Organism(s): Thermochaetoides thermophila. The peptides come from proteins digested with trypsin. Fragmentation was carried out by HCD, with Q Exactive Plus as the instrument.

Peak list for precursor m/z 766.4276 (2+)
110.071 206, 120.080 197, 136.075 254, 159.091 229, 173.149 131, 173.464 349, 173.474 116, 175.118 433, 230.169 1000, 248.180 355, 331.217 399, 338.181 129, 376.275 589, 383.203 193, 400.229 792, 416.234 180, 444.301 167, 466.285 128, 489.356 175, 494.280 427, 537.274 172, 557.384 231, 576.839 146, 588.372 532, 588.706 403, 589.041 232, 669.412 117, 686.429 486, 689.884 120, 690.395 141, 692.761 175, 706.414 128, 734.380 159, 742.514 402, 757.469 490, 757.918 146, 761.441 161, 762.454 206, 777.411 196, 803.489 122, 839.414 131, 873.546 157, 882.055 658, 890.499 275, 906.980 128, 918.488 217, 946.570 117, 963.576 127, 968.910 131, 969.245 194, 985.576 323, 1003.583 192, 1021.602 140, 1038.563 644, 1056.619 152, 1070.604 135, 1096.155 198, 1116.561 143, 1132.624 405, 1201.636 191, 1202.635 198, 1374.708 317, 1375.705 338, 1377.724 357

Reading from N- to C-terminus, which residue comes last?
R = arginine.

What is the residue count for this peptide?
It contains 11 residues.

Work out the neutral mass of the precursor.
Subtract 1.00728 from the m/z and multiply the result by 2: 1530.841 Da.

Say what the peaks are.
* 175.12 = y1
* 400.23 = y4
* 1038.56 = y9
* 1201.64 = y10
* 331.22 = b1
* 494.28 = b2
* 777.41 = b4
* 890.50 = b5
* 1003.58 = b6
* 1132.62 = b7
* 383.20 = y4-NH3
* 985.58 = b6-H2O
* 466.29 = a2
* 757.92 = parent-NH3(2+)
* 136.08 = Imm-Y
* 159.09 = Imm-W
* 230.17 = tag ion
* 1202.64 = y10 isotope

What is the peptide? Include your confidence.
1. (tmt)-TYPWLLEPGAR: almost certain

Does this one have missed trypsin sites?
There are none.

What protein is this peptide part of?
ATP citrate synthase (CTHT_0015970, G0S248, Chaetomium thermophilum), residues 63 to 73.

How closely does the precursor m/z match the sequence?
Theory gives m/z 766.4272; the error is then +0.6 ppm.